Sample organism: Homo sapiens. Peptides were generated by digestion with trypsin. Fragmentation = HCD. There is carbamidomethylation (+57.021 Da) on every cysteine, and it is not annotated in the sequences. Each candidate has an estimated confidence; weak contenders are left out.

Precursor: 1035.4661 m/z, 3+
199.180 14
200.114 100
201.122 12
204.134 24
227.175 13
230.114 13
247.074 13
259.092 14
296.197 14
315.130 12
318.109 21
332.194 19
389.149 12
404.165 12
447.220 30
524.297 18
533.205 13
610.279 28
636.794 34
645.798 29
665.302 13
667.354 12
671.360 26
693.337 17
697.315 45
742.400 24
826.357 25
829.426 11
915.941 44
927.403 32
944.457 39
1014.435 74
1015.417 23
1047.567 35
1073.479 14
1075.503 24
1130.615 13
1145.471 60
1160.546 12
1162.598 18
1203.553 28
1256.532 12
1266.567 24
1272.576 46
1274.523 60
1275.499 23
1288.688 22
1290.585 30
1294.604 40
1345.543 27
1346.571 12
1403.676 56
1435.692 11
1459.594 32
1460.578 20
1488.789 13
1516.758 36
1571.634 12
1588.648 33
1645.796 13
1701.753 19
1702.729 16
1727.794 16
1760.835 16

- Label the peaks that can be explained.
  199.180 internal LI-CO, 200.114 b1, 201.122 internal SL, 204.134 y2, 227.175 internal LI, 247.074 internal DM, 315.130 internal ENA, 332.194 y3, 447.220 y4, 524.297 b4, 610.279 y5, 636.794 b11-H2O++, 645.798 b11++, 671.360 b5, 693.337 b12-H2O++, 697.315 y6, 742.400 b6, 826.357 y7, 829.426 b7, 915.941 b16++, 927.403 y8, 944.457 b8, 1014.435 y9, 1075.503 b9, 1145.471 y10, 1203.553 b10, 1272.576 b11-H2O, 1274.523 y11, 1290.585 b11, 1345.543 y12, 1403.676 b12, 1459.594 y13, 1516.758 b13, 1571.634 y14-NH3, 1588.648 y14, 1645.796 b14, 1701.753 y15

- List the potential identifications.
  [+43.0058]-RPNLFASDMQSLIENAEMSTESYDQGK
How sure: near certain